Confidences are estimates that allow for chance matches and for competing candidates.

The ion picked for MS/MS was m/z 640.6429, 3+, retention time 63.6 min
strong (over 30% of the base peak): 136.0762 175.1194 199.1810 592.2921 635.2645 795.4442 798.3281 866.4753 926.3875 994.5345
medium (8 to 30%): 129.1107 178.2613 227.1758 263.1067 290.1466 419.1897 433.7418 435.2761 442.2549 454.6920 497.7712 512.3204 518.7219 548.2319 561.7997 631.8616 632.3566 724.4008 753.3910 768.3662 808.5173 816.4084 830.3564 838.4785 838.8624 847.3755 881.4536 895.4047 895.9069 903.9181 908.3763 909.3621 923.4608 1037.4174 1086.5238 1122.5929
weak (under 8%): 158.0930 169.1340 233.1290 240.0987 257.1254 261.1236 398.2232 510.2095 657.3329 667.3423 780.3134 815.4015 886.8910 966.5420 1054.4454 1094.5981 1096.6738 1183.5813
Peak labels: 798.3281 y6; 635.2645 y5; 866.4753 b8; 926.3875 y7; 994.5345 b9; 199.1810 a2; 175.1194 y1; 136.0762 imm. Y; 795.4442 b7; 1122.5929 b10; 548.2319 y4; 847.3755 y14++; 909.3621 y7-NH3; 838.8624 y14-NH3++; 903.9181 y15++; 419.1897 y3; 227.1758 b2; 895.9069 y15-NH3++ isotope; 497.7712 b9++; 724.4008 b6; 895.4047 y15-NH3++; 290.1466 y2; 561.7997 b10++; 838.4785 a8; 1037.4174 y8-NH3; 454.6920 y7-H2O++; 518.7219 y8-H2O++; 433.7418 b8++; 908.3763 y7-H2O; 512.3204 b4; 1054.4454 y8; 966.5420 a9; 158.0930 y1-NH3; 257.1254 int(QQ); 1094.5981 a10; 398.2232 b7++; 780.3134 y6-H2O
ID: ILERPDAAQQYSEEDR (firm, 99%)
Modifications: none
Formula: C80H126N24O31
Explained intensity: 71%
Backbone bonds with an ion: 13 of 15
Taxon: Rhizobium etli
Observed mass: 1918.907 Da
Residues the ladder does not order: E3-R4, P5-D6

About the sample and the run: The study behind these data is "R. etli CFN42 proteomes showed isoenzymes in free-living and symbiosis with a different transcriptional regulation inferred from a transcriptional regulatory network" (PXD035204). Biological source: Rhizobium etli CFN 42. Digestion protease: trypsin. Mass spectrometer: LTQ. Fragmentation method: HCD.